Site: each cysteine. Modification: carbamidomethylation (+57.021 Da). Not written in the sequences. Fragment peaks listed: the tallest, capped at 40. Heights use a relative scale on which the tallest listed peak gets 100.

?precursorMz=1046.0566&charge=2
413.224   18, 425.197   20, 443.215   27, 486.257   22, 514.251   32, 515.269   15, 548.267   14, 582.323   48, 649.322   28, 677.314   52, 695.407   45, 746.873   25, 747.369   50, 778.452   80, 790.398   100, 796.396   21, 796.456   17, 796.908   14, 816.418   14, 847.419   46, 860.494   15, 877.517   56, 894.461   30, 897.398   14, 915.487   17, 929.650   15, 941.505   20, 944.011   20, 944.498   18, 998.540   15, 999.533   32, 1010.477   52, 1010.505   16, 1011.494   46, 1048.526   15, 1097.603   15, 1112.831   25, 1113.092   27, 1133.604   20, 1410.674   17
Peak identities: 443.22 b_4 | 514.25 b_5 +A | 677.31 b_6 +Y | 790.40 b_7 +L | 847.42 b_8 +G | 1010.48 b_9 +Y | 486.26 a_5 | 649.32 a_6 | 582.32 internal-PVTNAV
Peptide: EIAEAYLGYPVTNAVITVPA - 0.80
Neutral mass: 2090.099 Da

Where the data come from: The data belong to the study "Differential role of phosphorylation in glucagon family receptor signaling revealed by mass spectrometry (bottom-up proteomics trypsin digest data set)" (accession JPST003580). The sample comes from Homo sapiens. Conditions of this sample: strain: FreeStyle 293-F; material: cells; treatment: biotinylated GCGR antagonist; dose: 1 µM; time: 10 min. For digestion, trypsin was used.